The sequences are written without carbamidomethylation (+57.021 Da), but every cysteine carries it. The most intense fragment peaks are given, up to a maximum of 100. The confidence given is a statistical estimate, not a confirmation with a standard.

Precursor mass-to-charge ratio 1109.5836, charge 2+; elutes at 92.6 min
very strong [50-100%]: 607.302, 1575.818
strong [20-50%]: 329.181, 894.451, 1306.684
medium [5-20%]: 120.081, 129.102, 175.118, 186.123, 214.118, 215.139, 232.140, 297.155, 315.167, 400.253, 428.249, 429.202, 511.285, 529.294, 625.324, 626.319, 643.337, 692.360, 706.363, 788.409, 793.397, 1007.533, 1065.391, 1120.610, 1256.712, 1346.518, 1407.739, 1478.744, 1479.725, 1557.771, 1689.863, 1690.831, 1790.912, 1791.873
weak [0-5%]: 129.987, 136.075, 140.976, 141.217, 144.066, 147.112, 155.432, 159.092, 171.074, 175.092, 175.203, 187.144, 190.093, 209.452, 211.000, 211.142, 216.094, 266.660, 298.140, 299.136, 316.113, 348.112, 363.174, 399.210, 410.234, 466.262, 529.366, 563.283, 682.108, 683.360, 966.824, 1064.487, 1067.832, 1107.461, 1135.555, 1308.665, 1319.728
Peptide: TLNVTNPATGELLTSVPFMGR
Probability correct: 99%
Competing matches: -
PTMs: none
Formula: C97H160N26O31S
Calculated mass: 2217.1464 Da
Precursor mass error: +2.8 ppm
Explained intensity: 72%
Backbone bonds with an ion: 18 of 20
Precursor neutral mass: 2217.153 Da
Residues whose order the peaks leave open: T1-L2, P17-F18
Fragment assignments: 175.118 = y1, 232.140 = y2, 363.174 = y3, 607.302 = y5, 706.363 = y6, 793.397 = y7, 894.451 = y8, 1007.533 = y9, 1120.610 = y10, 625.324 = y11^2+, 1306.684 = y12, 1407.739 = y13, 1478.744 = y14, 1575.818 = y15, 788.409 = y15^2+, 1689.863 = y16, 1790.912 = y17, 215.139 = b2, 329.181 = b3, 428.249 = b4, 529.294 = b5, 643.337 = b6, 410.234 = b4-H2O, 511.285 = b5-H2O, 626.319 = b6-NH3, 187.144 = a2, 400.253 = a4, 186.123 = NV-CO internal, 214.118 = NV internal, 297.155 = NVT-H2O internal, 315.167 = NVT internal, 120.081 = Imm-F

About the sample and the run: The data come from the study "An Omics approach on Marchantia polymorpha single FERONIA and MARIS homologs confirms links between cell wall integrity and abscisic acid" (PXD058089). The sample is from Marchantia polymorpha. Sample details: run type: fraction series; material: thallus with rhizoids; pooled conditions: Tak-1, Tak-2, Mpfer-1, Mpmri-1; extract: strong cation exchange fractionation; fraction: SCX fraction 8. Cleavage enzyme: trypsin. How were the spectra acquired? On Q Exactive Plus, using HCD.